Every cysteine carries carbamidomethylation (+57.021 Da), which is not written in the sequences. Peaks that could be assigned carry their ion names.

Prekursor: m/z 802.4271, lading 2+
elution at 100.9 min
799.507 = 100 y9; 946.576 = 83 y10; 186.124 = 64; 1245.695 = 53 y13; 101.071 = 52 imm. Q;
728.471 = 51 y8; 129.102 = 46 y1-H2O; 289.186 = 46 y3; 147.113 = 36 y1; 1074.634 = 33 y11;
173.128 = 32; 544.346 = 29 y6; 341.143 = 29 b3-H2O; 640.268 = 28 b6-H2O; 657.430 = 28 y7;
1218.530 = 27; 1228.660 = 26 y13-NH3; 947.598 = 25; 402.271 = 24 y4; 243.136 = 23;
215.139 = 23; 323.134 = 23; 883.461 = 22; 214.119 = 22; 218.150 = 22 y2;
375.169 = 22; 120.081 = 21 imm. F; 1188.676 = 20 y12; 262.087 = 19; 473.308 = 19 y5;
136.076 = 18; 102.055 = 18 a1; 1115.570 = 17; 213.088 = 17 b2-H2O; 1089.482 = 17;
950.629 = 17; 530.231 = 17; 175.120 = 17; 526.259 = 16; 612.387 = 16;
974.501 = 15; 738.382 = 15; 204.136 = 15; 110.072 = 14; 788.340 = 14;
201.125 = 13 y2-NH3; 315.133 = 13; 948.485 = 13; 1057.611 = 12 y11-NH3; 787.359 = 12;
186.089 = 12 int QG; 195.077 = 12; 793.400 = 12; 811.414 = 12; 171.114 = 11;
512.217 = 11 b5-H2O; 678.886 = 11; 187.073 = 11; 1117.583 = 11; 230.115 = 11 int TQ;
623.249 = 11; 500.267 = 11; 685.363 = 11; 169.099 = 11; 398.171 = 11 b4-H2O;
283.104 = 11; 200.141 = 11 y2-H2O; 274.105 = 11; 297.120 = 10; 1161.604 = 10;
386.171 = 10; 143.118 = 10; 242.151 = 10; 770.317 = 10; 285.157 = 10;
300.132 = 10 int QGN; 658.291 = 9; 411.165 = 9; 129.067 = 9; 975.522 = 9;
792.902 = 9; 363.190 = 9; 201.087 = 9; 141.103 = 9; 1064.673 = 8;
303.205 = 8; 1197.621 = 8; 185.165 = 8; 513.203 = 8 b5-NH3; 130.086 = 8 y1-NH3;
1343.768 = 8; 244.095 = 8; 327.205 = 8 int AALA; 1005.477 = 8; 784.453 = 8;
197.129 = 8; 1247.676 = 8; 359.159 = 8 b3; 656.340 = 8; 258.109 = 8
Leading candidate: ETQGNQFAALAAIAAK (0.99)
PTMs: none | Chemical formula: C70H114N20O23 | Calculated mass: 1602.8366 Da | Share of listed intensity explained: 49% | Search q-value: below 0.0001 | Observed mass: 1602.840 Da | Stretches of unproven order: E1-Q3

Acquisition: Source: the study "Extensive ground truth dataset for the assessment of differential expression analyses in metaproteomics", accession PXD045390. Protease used: trypsin. The instrument was Orbitrap Exploris 480, and the fragmentation method was HCD.